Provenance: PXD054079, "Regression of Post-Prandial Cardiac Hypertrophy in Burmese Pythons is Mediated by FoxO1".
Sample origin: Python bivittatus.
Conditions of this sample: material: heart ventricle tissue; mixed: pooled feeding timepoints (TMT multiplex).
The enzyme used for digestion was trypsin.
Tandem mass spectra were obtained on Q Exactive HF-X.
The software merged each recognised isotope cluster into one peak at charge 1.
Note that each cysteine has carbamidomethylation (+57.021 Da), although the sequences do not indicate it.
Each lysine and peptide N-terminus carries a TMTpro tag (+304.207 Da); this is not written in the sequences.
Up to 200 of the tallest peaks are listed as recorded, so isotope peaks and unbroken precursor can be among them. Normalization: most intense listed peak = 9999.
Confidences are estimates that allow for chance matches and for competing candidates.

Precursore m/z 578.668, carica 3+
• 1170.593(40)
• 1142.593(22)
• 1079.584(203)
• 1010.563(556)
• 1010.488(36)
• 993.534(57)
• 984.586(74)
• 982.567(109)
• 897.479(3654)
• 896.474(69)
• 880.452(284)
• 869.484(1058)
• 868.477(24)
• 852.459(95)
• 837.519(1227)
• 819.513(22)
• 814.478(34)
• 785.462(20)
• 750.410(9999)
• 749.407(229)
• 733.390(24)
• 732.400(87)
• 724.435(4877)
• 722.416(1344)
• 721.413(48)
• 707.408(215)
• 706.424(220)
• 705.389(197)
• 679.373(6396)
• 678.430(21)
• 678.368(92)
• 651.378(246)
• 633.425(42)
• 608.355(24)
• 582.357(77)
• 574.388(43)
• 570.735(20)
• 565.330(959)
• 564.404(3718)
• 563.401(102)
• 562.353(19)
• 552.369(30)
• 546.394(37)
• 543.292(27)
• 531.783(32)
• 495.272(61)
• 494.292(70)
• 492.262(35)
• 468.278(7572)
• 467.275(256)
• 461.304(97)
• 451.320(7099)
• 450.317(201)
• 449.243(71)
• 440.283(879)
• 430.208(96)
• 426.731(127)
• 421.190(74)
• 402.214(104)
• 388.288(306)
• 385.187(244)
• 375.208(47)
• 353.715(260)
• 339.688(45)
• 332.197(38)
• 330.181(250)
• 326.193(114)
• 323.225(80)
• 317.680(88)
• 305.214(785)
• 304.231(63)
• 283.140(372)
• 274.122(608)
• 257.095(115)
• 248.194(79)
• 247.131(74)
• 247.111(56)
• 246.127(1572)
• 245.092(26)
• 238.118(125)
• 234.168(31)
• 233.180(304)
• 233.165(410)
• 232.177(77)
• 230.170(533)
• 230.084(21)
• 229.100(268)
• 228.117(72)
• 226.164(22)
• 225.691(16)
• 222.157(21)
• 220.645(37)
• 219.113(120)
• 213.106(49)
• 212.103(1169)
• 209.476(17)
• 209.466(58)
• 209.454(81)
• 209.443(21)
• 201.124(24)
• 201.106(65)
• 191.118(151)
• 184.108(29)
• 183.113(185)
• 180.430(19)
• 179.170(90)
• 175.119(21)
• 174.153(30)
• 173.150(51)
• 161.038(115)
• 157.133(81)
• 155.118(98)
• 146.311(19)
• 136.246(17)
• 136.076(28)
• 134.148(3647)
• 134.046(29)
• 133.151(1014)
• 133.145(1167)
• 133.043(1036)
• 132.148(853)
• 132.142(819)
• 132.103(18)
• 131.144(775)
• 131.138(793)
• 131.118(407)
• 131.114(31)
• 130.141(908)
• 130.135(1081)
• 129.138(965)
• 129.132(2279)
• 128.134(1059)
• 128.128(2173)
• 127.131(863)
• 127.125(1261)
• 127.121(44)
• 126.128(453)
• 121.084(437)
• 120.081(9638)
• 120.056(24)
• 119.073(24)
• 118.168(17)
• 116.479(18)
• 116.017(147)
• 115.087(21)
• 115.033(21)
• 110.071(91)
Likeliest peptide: YPNAFICLK
Match confidence: 99%
Modifications: only the fixed ones
Molecular formula: C69[13C]14H130N14[15N]4O19S
Bonds covered: 8 of 8
Source protein: Mimecan (OGN, A0A9F2N9E9)
Protein's organism: Python bivittatus
Measured neutral mass: 1732.982 Da
Stretches of unproven order: none
What each peak is:
| m/z | ion |
|---|---|
| 120.081 | imm. F |
| 121.084 | imm. F 13C |
| 126.128 | reporter |
| 127.121 | reporter |
| 127.125 | reporter |
| 127.131 | reporter |
| 128.128 | reporter |
| 128.134 | reporter |
| 129.132 | reporter |
| 129.138 | reporter |
| 130.135 | reporter |
| 130.141 | reporter |
| 131.138 | reporter |
| 131.144 | reporter |
| 132.142 | reporter |
| 132.148 | reporter |
| 133.043 | imm. C(cam) |
| 133.145 | reporter |
| 133.151 | reporter |
| 134.046 | imm. C(cam) 13C |
| 134.148 | reporter |
| 136.076 | imm. Y |
| 184.108 | internal-PN-CO |
| 191.118 | internal-AF-CO |
| 212.103 | internal-PN |
| 213.106 | internal-PN 13C |
| 219.113 | internal-AF |
| 226.164 | y1++ |
| 246.127 | internal-IC-CO |
| 247.131 | internal-IC-CO 13C |
| 274.122 | internal-IC |
| 283.140 | internal-PNA |
| 305.214 | cleaved tag |
| 332.197 | internal-AFI |
| 421.190 | internal-FIC |
| 430.208 | internal-PNAF |
| 440.283 | a1 |
| 451.320 | y1 |
| 468.278 | b1 |
| 543.292 | internal-PNAFI |
| 546.394 | y2-H2O |
| 564.404 | y2 |
| 565.330 | b2 |
| 651.378 | a3 |
| 679.373 | b3 |
| 706.424 | y3-H2O |
| 707.408 | y3-NH3 |
| 722.416 | a4 |
| 724.435 | y3 |
| 732.400 | b4-H2O |
| 733.390 | b4-NH3 |
| 750.410 | b4 |
| 819.513 | y4-H2O |
| 837.519 | y4 |
| 869.484 | a5 |
| 880.452 | b5-NH3 |
| 897.479 | b5 |
| 982.567 | a6 |
| 984.586 | y5 |
| 993.534 | b6-NH3 |
| 1010.563 | b6 |
| 1142.593 | a7 |
| 1170.593 | b7 |